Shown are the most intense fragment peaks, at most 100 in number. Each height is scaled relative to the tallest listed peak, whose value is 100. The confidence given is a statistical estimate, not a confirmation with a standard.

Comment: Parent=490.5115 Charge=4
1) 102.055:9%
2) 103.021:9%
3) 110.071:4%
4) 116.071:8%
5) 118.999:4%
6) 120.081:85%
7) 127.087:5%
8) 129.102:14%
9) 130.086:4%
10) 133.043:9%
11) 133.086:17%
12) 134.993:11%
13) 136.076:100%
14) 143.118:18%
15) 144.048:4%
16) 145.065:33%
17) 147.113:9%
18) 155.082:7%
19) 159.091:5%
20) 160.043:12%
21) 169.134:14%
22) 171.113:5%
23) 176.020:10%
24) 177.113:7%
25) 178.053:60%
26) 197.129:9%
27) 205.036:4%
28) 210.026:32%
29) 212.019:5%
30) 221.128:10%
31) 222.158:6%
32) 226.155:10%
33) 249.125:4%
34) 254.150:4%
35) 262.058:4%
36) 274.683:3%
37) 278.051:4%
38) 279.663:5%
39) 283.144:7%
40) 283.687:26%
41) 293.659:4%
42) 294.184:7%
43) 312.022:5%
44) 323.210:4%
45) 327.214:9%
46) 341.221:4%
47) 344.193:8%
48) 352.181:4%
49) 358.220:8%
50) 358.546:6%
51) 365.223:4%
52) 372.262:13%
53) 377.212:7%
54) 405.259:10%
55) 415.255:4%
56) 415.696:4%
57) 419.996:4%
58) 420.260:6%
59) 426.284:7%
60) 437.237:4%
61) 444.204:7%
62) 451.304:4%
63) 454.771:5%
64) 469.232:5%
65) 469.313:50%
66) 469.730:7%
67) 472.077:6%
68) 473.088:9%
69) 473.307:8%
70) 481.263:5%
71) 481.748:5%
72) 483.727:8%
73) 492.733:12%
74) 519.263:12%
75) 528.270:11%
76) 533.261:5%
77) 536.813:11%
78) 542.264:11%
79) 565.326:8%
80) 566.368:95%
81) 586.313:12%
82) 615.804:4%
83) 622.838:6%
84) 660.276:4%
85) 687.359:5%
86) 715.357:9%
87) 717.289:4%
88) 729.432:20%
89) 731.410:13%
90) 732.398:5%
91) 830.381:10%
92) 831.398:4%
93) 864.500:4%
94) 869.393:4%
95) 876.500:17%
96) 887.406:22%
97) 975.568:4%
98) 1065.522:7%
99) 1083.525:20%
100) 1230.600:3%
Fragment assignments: 102.055: E immonium, 120.081: F immonium, 127.087: int GP-CO, 129.102: y1-H2O, 130.086: y1-NH3, 133.043: C(cam) immonium, 136.076: Y immonium, 143.118: a2, 147.113: y1, 155.082: int GP, 169.134: int PV-CO, 171.113: b2, 197.129: int PV, 226.155: int PK, 254.150: int GPV, 283.687: y5++, 293.659: b5++, 323.210: int PPK, 327.214: b3, 365.223: y6++, 372.262: y3, 415.696: b7++, 420.260: int PPPK, 426.284: b4, 444.204: b8++, 451.304: y4-H2O, 469.313: y4, 483.727: b9-H2O++, 492.733: b9++, 533.261: b10-H2O++, 536.813: y9++, 542.264: b10++, 565.326: y10++, 566.368: y5, 586.313: b5, 615.804: b11++, 622.838: y11++, 687.359: y12++, 715.357: b6, 729.432: y6, 830.381: b7, 869.393: b8-H2O, 876.500: y7, 887.406: b8, 975.568: y8, 1065.522: b10-H2O, 1083.525: b10, 1230.600: b11
Match: GLRVC[Carbamidomethyl]EDGPVFYPPPKK, secure
Modifications: carbamidomethylation on C5 | Chemical formula: C90H139N23O24S | Calculated monoisotopic mass: 1958.0084 Da | Explained intensity: 62% | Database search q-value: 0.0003 | From protein: Ribonuclease T2 (RNASET2, O00584) | Position in protein: 237-253 | Protein's organism: Homo sapiens | Precursor neutral mass: 1958.017 Da

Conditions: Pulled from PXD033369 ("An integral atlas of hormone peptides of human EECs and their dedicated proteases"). Source species: Homo sapiens. Human ileum-derived organoids with doxycycline-inducible NEUROG3 were differentiated into enteroendocrine cells to study prohormone processing. CRISPR-Cas9 knockouts of hormone-processing proteases (PCSK1, PCSK2, PCSK1/PCSK2, CPE, CPB1 and others) were compared with parental and wild-type sibling clones by peptidomics of intracellular lysates and stimulated secretomes, in technical triplicates. Lysates: urea lysis, methanol/chloroform peptide extraction; supernatants acidified. Reduction/alkylation, Oasis HLB SPE. Nano-LC C18 (Poroshell 50 cm), 95 min gradient, Orbitrap Exploris 480 DDA, stepped HCD. Enzyme: trypsin. The mass spectrometer used for acquisition was Orbitrap Exploris 480.